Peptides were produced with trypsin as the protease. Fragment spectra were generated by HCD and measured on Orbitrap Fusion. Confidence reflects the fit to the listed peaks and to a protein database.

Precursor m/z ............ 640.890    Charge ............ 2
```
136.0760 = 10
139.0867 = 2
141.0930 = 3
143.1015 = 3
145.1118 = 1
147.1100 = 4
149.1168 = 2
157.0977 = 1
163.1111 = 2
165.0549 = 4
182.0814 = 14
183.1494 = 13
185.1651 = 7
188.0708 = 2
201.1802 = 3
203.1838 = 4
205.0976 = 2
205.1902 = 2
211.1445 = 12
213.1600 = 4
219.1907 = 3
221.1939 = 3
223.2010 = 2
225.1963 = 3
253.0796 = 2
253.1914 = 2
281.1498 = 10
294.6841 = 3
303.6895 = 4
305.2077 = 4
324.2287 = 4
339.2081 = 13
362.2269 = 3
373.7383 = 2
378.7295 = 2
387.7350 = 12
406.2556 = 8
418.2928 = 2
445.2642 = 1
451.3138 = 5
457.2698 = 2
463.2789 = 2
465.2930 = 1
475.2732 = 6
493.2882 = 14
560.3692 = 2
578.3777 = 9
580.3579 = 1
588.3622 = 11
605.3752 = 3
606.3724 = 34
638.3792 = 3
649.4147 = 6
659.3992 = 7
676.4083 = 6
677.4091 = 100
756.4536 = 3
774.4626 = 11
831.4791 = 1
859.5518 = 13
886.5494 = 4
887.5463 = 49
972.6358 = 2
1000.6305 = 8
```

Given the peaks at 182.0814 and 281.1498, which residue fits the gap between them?
The difference is 99.0684, which corresponds to valine (V), residue mass 99.0684.

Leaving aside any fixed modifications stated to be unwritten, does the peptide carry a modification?
Yes, as follows: an iTRAQ 8-plex tag on the N-terminus.

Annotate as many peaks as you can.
[(182.0814, "y1"), (281.1498, "y2"), (406.2556, "b1"), (493.2882, "b2"), (606.3724, "b3"), (677.4091, "b4"), (774.4626, "b5"), (887.5463, "b6"), (1000.6305, "b7"), (475.2732, "b2-H2O"), (588.3622, "b3-H2O"), (659.3992, "b4-H2O"), (756.4536, "b5-H2O"), (465.2930, "a2"), (578.3777, "a3"), (649.4147, "a4"), (859.5518, "a6"), (972.6358, "a7"), (183.1494, "internal PI-CO"), (185.1651, "internal IV-CO"), (211.1445, "internal PI"), (213.1600, "internal IV"), (324.2287, "internal PII"), (136.0760, "immonium Y")]

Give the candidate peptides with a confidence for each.
[+304.2054]-TSLAPIIVY
Match confidence: 99%